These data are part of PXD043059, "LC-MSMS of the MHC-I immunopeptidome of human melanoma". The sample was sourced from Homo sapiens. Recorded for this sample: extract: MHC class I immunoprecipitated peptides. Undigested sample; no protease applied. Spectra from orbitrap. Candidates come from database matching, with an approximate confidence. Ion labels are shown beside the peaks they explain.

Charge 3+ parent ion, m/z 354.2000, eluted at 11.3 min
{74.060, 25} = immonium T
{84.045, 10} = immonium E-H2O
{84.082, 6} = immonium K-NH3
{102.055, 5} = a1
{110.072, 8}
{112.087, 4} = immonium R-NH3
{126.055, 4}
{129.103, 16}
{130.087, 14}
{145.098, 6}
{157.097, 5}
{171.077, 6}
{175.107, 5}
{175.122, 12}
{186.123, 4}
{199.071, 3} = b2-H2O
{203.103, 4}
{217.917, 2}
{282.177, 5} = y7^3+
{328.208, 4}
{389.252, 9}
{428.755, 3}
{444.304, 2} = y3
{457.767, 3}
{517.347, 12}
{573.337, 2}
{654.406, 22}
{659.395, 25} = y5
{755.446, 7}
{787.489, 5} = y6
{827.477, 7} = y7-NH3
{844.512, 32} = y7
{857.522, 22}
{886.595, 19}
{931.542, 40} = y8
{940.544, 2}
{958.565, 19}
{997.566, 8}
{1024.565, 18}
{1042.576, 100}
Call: ESGKTNLRR 0.99
Modifications: none | Formula: C42H77N17O15 | Calculated mass: 1059.5785 Da | Mass error: -0.3 ppm | Matched intensity: 33% | Bonds covered: 5 of 8 | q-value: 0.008 | Source protein: Probable ATP-dependent RNA helicase DDX17 (DDX17, Q92841) | Position in protein: 310-318 | Species: Homo sapiens | Observed mass: 1059.578 Da | Order not shown by the fragments: T5-N6, L7-R9